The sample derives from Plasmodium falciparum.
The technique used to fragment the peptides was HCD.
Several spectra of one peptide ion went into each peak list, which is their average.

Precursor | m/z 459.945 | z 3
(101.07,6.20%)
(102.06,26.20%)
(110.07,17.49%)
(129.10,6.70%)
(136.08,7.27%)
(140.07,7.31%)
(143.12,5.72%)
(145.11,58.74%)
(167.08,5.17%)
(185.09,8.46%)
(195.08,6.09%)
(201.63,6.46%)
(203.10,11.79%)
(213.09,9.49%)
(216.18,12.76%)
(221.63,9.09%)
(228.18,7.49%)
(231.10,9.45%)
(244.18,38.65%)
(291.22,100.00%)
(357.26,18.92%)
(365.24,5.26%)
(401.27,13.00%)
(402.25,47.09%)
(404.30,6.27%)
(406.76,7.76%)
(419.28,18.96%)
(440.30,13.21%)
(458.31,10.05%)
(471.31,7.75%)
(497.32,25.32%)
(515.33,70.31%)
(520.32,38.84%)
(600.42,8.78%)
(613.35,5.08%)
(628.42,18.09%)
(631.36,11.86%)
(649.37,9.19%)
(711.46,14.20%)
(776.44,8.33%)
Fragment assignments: 291.22 y1 +K(itraq4); 419.28 y2 +Q; 520.32 y3 +T; 649.37 y4 +E; 244.18 b1 +(itraq4)-V; 357.26 b2 +I; 458.31 b3 +T; 515.33 b4 +G; 628.42 b5 +L; 401.27 y2-18; 402.25 y2-17; 201.63 y2-17(2+); 631.36 y4-18; 440.30 b3-18; 497.32 b4-18; 711.46 b6-18; 216.18 a1; 600.42 a5; 203.10 internal TE-28; 213.09 internal TE-18; 231.10 internal TE; 101.07 Imm-Q; 102.06 Imm-E; 145.11 whole tag
Putative peptide: (itraq4)-VITGLTETQK(itraq4), probability 0.99
PTMs: an iTRAQ 4-plex tag on the N-terminus and an iTRAQ 4-plex tag on K10
Molecular formula: C55[13C]6H108N14[15N]2O19
Calculated monoisotopic mass: 1376.8119 Da
Bonds covered: 9 of 9
Residues whose order the peaks leave open: none